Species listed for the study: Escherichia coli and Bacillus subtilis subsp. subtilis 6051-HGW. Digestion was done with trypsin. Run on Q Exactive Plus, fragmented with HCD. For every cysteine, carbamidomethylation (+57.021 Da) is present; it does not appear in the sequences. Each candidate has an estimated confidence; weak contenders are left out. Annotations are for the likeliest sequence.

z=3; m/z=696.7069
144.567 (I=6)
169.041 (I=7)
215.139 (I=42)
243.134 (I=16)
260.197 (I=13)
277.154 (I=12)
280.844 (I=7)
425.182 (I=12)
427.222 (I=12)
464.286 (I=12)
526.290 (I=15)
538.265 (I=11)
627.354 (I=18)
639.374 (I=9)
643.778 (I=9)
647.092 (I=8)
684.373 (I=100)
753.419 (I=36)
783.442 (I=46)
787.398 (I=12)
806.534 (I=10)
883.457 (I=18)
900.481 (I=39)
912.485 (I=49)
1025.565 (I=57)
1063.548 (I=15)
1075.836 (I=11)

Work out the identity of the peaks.
215.139 is int(EL-CO); 243.134 is int(EL); 260.197 is y2; 277.154 is int(YL); 425.182 is int(NFY); 427.222 is b4; 464.286 is y4; 526.290 is int(PSELV); 538.265 is int(NFYL); 627.354 is y5; 639.374 is b6; 684.373 is y6; 753.419 is b7; 783.442 is y7; 883.457 is b8-NH3; 900.481 is b8; 912.485 is y8; 1025.565 is y9; 1063.548 is b9

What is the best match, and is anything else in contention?
  LPSELVNFYLEVGYGFIK (almost certain, 98%)

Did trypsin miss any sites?
Zero missed sites.